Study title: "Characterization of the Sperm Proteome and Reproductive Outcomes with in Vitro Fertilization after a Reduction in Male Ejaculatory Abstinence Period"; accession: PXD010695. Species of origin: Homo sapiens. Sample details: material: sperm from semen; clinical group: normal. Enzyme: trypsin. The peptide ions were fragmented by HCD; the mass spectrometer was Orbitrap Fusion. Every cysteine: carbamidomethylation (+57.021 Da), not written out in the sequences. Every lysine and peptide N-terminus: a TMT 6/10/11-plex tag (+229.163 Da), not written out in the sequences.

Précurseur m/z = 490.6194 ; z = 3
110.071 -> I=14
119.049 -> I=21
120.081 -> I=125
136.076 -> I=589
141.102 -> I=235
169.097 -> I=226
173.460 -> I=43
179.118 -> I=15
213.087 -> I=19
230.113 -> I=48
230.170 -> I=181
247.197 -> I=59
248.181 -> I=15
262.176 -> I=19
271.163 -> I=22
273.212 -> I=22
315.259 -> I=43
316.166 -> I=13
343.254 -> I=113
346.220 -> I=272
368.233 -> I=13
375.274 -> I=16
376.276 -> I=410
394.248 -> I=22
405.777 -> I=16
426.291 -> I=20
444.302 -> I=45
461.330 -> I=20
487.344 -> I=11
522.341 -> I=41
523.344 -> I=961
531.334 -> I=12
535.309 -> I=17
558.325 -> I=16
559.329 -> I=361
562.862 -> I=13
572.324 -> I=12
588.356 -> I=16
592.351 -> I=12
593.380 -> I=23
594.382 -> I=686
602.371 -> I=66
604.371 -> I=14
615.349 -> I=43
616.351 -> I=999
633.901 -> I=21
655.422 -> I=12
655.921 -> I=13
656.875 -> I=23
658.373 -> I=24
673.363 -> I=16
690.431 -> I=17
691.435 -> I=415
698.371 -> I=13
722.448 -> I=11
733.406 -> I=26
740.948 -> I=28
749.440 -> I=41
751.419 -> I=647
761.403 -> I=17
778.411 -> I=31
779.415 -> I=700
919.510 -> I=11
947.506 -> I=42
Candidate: LTDGYPAFK
Certainty: firm
Modifications: only the fixed ones
Elemental formula: C64[13C]8H110N12[15N]2O18
Intensity explained: 89%
Cleavages seen: 8 of 8
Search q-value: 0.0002
Source protein: Protein SPMIP9 (SPMIP9, Q96LM6)
Position in protein: 64-72
Organism: Homo sapiens
Measured neutral mass: 1468.836 Da
Residues whose order the peaks leave open: none
Peak labels: 376.276 [y1], 523.344 [y2], 262.176 [y2^2+], 594.382 [y3], 691.435 [y4], 346.220 [y4^2+], 343.254 [b1], 444.302 [b2], 559.329 [b3], 616.351 [b4], 779.415 [b5], 947.506 [b7], 426.291 [b2-H2O], 761.403 [b5-H2O], 315.259 [a1], 531.334 [a3], 588.356 [a4], 751.419 [a5], 919.510 [a7], 141.102 [int(PA-CO)], 169.097 [int(PA)], 316.166 [int(PAF)], 120.081 [F immonium], 136.076 [Y immonium], 230.170 [whole tag]